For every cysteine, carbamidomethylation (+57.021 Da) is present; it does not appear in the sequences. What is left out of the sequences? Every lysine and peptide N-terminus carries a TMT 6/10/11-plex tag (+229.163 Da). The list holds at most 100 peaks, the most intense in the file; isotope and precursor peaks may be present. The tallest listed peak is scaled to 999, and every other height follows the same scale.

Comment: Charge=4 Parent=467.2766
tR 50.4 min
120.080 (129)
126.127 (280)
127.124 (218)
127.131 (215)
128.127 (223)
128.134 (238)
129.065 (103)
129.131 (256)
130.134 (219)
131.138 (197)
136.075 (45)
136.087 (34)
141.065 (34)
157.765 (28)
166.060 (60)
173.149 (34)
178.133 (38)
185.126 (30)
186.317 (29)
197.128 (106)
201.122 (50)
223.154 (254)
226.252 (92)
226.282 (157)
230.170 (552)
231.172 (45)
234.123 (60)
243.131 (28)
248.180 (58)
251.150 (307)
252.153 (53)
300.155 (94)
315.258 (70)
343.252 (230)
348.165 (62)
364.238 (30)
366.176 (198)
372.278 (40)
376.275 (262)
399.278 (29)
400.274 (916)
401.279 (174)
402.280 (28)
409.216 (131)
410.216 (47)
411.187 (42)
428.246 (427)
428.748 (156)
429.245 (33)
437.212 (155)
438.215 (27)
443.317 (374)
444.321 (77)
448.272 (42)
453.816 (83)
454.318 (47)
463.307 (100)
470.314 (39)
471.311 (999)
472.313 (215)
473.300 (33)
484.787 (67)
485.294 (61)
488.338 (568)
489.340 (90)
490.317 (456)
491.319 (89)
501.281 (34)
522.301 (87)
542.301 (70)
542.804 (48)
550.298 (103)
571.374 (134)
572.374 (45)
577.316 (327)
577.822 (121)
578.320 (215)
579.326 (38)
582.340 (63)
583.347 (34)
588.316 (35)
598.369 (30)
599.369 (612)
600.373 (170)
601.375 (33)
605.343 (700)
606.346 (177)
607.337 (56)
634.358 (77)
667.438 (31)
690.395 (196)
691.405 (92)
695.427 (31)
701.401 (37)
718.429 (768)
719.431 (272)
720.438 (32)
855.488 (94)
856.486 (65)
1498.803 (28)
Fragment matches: 376.275 y(1)+, 490.317 y(2)+, 605.343 y(3)+, 718.429 y(4)+, 855.488 y(5)+, 428.246 y(5)++, 484.787 y(6)++, 542.301 y(7)++, 634.358 y(9)++, 343.252 b(1)+, 400.274 b(2)+, 471.311 b(3)+, 599.369 b(4)+, 588.316 y(3)-NH3+, 701.401 y(4)-NH3+, 582.340 b(4)-NH3+, 695.427 b(5)-NH3+, 315.258 a(1)+, 372.278 a(2)+, 443.317 a(3)+, 571.374 a(4)+, 129.065 int GA, 185.126 int LA, 223.154 int LH-CO, 251.150 int LH, 300.155 int LAD, 366.176 int DLH, 437.212 int ADLH, 230.170 tag ion, 126.127 tag reporter, 127.124 tag reporter, 127.131 tag reporter, 128.127 tag reporter, 128.134 tag reporter, 129.131 tag reporter, 130.134 tag reporter, 131.138 tag reporter, 231.172 tag ion iso1, 252.153 int LH iso1, 401.279 b(2)+ iso1, 402.280 b(2)+ iso2, 428.748 y(5)++ iso1, 438.215 int ADLH iso1, 444.321 a(3)+ iso1, 472.313 b(3)+ iso1, 491.319 y(2)+ iso1, 542.804 y(7)++ iso1, 572.374 a(4)+ iso1, 583.347 b(4)-NH3+ iso1, 600.373 b(4)+ iso1, 601.375 b(4)+ iso2, 606.346 y(3)+ iso1, 719.431 y(4)+ iso1, 720.438 y(4)+ iso2, 856.486 y(5)+ iso1
Proposed peptide: LGAQLADLHLDNK
Conf.: secure
Not ruled out: none close
Precursor error: -0.2 ppm
Intensity explained: 76%
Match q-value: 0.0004
Source protein: Ketosamine-3-kinase (FN3KRP, Q9HA64)
Location: 103-115
Taxon: Homo sapiens
Neutral mass: 1865.077 Da
Residues the ladder does not order: L5-A6

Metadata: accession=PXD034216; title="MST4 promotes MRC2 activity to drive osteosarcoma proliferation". Species sampled: Homo sapiens. Recorded for this sample: strain: SaOS-2; material: osteosarcoma cells; tmt mix: MST4 overexpression and empty vector control, three replicates each. Digestion protease: trypsin. Acquisition: HCD on Orbitrap Fusion.